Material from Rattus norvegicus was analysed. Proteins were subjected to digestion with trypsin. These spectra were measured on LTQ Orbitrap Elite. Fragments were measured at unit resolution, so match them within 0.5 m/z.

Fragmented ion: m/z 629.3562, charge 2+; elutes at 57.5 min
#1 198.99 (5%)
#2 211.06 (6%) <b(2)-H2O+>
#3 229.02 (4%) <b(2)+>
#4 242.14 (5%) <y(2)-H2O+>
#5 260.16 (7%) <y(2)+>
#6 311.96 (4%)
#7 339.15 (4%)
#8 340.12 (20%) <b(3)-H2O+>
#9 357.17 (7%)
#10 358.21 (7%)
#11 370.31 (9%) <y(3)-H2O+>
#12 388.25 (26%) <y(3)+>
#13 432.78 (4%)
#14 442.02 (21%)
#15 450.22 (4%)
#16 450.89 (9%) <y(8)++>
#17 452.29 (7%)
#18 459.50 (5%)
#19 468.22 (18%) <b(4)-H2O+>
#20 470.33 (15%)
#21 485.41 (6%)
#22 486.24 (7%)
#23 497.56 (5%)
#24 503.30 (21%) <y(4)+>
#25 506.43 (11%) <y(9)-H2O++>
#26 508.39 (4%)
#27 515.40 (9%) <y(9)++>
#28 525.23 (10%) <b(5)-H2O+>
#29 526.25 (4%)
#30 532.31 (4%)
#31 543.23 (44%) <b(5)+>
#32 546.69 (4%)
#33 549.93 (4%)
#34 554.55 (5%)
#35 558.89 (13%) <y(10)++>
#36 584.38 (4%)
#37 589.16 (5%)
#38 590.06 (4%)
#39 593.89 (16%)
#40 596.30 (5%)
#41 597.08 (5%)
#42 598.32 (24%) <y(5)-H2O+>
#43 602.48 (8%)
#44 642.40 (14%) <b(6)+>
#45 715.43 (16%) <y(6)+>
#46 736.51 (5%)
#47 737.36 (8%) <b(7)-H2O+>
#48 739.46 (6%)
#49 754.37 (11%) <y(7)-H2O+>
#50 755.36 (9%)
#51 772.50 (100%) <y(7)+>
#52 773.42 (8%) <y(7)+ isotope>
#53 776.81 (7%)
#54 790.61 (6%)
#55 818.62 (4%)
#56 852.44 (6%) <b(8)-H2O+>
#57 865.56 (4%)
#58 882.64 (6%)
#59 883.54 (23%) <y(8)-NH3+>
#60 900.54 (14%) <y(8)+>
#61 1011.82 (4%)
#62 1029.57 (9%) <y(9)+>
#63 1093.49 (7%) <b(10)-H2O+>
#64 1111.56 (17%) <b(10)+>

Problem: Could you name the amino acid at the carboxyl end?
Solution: Lysine, symbol K.

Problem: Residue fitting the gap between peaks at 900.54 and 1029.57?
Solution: The observed gap, 129.03, agrees with the residue mass of glutamate (E), 129.04.

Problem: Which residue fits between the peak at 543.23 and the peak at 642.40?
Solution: The gap amounts to 99.17; the matching residue is valine (V) at residue mass 99.07.

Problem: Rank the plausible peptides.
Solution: [Formyl]-LSEQGVLDKLK
Reliability: 0.90
Runners-up: none in contention

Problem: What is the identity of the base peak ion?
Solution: m/z 772.50 corresponds to y(7)+, i.e. the last 7 residues (GVLDKLK), charge 1+.

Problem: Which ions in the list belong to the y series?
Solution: y2, y3, y4, y6, y7, y8, y9 and y10.

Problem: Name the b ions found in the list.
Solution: b2, b5, b6 and b10.